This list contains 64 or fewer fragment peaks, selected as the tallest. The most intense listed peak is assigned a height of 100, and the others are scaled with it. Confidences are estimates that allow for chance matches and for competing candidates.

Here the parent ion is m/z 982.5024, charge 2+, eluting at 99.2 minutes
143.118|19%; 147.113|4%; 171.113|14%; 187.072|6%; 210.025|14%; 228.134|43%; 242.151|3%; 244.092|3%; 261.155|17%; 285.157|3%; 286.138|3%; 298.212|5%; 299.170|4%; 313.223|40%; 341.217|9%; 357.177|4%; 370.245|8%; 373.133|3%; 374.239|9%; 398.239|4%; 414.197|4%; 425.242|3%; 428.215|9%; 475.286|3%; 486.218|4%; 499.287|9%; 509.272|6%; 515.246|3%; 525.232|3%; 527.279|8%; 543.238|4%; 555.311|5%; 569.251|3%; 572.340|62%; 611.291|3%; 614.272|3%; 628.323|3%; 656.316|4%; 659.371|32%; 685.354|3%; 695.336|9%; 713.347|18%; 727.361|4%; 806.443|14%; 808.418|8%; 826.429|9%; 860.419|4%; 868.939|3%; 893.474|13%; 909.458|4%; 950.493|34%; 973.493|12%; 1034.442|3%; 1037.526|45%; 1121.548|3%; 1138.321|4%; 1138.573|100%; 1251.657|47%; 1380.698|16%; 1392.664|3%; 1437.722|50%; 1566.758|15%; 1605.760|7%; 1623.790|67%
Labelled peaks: 147.113: y1, 261.155: y2, 374.239: y3, 475.286: y4, 572.340: y5, 659.371: y6, 806.443: y7, 893.474: y8, 950.493: y9, 1037.526: y10, 1138.573: y11, 1251.657: y12, 1380.698: y13, 1437.722: y14, 1566.758: y15, 1623.790: y16, 868.939: y17^2+, 171.113: b2, 228.134: b3, 341.217: b4, 398.239: b5, 527.279: b6, 713.347: b8, 826.429: b9, 1392.664: b15, 555.311: y5-17, 1121.548: y11-17, 1605.760: y16-18, 860.419: y17-17^2+, 509.272: b6-18, 695.336: b8-18, 808.418: b9-18, 909.458: b10-18, 143.118: a2, 313.223: a4, 370.245: a5, 499.287: a6, 685.354: a8, 973.493: parent-18^2+, 187.072: internal-GE, 242.151: internal-AGI, 244.092: internal-GEG, 286.138: internal-SPT, 299.170: internal-AGIG, 357.177: internal-GIGE, 373.133: internal-GEGE
Peptide candidates: {"VAGIGEGEITSGSFSPTLNK": "99%"}
Monoisotopic mass: 1962.9898 Da | Error: +0.2 ppm | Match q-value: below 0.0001 | Protein match: Aminomethyltransferase (gcvT, Q9HTX5) | Protein positions: 300-319 | Organism: Pseudomonas aeruginosa | Stretches of unproven order: V1-A2

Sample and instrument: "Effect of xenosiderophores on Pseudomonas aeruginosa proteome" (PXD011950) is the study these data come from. Sample species: Pseudomonas aeruginosa PAO1. Sample details: strain: PAO1; material: cell lysate; medium: iron-starvation medium. The proteins had been digested by trypsin. The peptides were measured on Q Exactive.